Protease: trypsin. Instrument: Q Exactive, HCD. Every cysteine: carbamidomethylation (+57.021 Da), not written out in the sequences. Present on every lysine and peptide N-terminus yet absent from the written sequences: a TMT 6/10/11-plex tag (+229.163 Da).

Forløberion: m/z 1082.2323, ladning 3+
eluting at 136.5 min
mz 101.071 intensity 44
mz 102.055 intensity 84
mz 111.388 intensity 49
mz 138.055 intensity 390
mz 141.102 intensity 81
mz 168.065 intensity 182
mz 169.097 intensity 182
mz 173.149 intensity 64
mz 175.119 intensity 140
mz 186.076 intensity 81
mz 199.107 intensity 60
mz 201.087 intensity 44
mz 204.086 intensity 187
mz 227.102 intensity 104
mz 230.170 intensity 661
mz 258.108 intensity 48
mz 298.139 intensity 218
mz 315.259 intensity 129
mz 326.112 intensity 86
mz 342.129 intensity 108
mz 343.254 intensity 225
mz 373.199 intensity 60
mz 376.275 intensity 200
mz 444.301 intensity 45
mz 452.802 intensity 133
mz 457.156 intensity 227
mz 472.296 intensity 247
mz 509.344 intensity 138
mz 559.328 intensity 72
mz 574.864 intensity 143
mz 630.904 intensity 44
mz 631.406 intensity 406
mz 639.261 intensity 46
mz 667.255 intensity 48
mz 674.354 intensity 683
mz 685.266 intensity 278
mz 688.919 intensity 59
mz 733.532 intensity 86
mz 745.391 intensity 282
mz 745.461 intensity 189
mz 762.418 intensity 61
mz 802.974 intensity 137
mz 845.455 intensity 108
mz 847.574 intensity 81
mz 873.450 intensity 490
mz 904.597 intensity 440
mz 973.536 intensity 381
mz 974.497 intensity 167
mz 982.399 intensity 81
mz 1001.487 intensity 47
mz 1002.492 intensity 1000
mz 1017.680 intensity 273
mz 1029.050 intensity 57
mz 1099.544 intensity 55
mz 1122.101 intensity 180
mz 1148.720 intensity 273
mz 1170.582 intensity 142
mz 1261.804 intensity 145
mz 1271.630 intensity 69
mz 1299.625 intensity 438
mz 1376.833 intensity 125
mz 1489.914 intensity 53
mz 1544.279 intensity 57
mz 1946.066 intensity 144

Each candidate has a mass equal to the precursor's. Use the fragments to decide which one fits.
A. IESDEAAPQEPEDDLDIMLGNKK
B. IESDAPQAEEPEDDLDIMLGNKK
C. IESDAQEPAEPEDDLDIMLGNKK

C, namely IESDAQEPAEPEDDLDIMLGNKK. For the b and y ions, the match counts are 24 for A, 25 for B and 29 for C.

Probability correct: 0.99
Assigned peaks:
101.071,immonium Q
102.055,immonium E
141.102,int(PA-CO)
169.097,int(PA)
199.107,int(EP-CO)
201.087,int(AE)
227.102,int(EP)
230.170,cleaved tag
258.108,int(QE)
298.139,int(EPA)
315.259,a1
342.129,int(PED)
343.254,b1
376.275,y1
444.301,a2
452.802,y4 2+
457.156,int(PEDD)
472.296,b2
509.344,y5 2+
559.328,b3
574.864,y6 2+
631.406,y7 2+
639.261,int(PAEPED)
674.354,b4
685.266,int(PEDDLD)
688.919,y8 2+
733.532,y2
745.391,b5
745.461,y9 2+
802.974,y10 2+
845.455,a6
847.574,y3
873.450,b6
904.597,y4
973.536,y13 2+
974.497,a7
1002.492,b7
1017.680,y5
1029.050,y14-H2O 2+
1099.544,b8
1122.101,y16 2+
1148.720,y6
1170.582,b9
1261.804,y7
1271.630,a10
1299.625,b10
1376.833,y8
1489.914,y9
1946.066,y13